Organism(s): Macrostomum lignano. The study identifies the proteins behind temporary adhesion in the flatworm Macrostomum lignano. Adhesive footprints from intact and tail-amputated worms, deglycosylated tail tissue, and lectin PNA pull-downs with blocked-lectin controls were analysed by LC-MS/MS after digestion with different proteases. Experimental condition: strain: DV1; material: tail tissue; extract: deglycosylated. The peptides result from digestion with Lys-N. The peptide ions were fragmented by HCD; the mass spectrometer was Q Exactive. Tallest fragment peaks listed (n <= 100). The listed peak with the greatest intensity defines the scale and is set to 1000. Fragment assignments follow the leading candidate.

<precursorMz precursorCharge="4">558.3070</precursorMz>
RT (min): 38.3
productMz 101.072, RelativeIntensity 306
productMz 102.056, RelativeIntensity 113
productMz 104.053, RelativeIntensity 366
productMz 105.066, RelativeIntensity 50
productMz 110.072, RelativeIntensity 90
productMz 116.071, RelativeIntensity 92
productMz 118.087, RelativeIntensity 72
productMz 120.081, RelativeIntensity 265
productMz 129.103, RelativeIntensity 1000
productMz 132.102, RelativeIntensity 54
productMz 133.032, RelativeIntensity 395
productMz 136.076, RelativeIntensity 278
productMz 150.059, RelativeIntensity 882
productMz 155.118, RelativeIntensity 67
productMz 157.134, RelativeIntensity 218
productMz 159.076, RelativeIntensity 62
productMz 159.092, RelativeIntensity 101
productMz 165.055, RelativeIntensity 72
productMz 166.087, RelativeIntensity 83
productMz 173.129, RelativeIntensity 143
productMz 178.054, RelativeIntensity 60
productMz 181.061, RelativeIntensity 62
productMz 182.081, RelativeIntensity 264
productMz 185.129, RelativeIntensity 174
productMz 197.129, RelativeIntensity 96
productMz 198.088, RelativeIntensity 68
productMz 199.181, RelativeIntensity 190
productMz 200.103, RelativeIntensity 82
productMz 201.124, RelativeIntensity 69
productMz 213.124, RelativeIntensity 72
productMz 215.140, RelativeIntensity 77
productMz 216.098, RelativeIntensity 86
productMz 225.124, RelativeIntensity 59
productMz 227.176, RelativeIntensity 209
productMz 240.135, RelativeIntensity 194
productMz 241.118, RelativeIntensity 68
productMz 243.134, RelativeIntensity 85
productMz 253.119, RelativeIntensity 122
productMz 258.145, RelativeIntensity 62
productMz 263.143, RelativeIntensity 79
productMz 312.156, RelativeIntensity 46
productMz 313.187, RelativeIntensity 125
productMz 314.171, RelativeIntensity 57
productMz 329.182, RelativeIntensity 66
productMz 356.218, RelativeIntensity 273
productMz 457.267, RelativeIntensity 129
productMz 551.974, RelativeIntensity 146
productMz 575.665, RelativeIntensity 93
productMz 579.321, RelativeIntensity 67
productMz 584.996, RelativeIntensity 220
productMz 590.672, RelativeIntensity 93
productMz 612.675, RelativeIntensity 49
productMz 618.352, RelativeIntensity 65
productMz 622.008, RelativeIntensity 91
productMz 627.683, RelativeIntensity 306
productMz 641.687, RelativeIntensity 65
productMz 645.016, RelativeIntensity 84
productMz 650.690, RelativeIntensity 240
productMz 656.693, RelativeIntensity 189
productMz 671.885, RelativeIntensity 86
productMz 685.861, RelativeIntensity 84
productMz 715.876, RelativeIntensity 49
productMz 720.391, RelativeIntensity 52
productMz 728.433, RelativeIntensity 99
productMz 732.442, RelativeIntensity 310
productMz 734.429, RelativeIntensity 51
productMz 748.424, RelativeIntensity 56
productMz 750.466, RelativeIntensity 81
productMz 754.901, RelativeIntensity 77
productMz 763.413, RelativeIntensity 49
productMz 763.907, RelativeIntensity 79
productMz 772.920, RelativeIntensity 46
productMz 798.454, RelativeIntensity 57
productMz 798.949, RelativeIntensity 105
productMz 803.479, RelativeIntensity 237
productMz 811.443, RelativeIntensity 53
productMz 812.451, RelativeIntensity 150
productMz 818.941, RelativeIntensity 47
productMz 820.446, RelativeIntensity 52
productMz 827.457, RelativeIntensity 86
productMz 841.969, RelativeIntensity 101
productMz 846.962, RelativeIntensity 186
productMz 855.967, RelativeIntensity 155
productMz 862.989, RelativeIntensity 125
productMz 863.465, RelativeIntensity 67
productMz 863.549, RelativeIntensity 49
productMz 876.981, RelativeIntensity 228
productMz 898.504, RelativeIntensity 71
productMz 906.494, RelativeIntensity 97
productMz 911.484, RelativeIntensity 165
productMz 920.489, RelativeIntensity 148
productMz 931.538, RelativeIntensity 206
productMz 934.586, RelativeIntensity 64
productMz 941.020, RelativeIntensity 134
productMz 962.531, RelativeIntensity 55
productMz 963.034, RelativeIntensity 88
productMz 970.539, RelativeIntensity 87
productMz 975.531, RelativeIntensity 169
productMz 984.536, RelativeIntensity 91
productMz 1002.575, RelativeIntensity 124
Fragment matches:
y1: 150.059
y2: 263.143
b2: 258.145
b3: 329.182
b13^2+: 685.861
b15^2+: 798.949
b16^2+: 827.457
b16^3+: 551.974
b17^3+: 584.996
b18^2+: 941.020
b18^3+: 627.683
b19^2+: 984.536
b19^3+: 656.693
b2-18: 240.135
b2-17: 241.118
b3-17: 312.156
b4-17^2+: 213.124
b16-17^2+: 818.941
internal EAL: 314.171
immonium Q: 101.072
immonium E: 102.056
immonium M: 104.053
Suggested sequence: KEALAASTNRGRDLIGVQSLM [99%]
Chemical formula: C93H164N30O31S; Calculated mass: 2229.1899 Da; Precursor mass error: +4.0 ppm; Matched intensity: 27%; Backbone bonds with an ion: 9 of 20; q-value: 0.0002; Neutral mass: 2229.199 Da; Order not shown by the fragments: K1-E2, L4-D13